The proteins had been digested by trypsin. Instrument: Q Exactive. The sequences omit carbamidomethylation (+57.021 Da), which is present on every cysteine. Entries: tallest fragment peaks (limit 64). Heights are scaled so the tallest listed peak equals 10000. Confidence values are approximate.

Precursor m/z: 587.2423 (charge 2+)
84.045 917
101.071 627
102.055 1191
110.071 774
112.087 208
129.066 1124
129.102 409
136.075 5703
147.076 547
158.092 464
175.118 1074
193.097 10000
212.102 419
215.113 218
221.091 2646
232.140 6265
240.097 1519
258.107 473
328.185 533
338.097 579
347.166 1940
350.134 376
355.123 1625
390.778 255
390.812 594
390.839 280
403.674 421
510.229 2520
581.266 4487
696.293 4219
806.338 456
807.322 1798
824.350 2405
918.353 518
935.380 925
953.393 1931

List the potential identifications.
1) GYEQDAYDGR, 99%

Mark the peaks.
Imm-E-18 = 84.045 | Imm-Q = 101.071 | Imm-E = 102.055 | Imm-R-17 = 112.087 | Imm-Y = 136.075 | y1-17 = 158.092 | y1 = 175.118 | a2 = 193.097 | y2-17 = 215.113 | b2 = 221.091 | y2 = 232.140 | int EQ-18 = 240.097 | int EQ = 258.107 | y3 = 347.166 | b3 = 350.134 | y7-18(2+) = 403.674 | y4 = 510.229 | y5 = 581.266 | y6 = 696.293 | y7-18 = 806.338 | y7-17 = 807.322 | y7 = 824.350 | y8-18 = 935.380 | y8 = 953.393

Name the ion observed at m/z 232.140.
m/z: 232.140 | Ion: y2 | Description: the last 2 residues (GR), charge 1+

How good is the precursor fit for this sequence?
Calc. m/z 587.2440, error -2.9 ppm.

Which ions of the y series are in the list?
y1, y2, y3, y4, y5, y6, y7 and y8.

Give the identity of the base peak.
The signal at m/z 193.097 is annotated a2: the first 2 residues (GY), charge 1+, minus CO.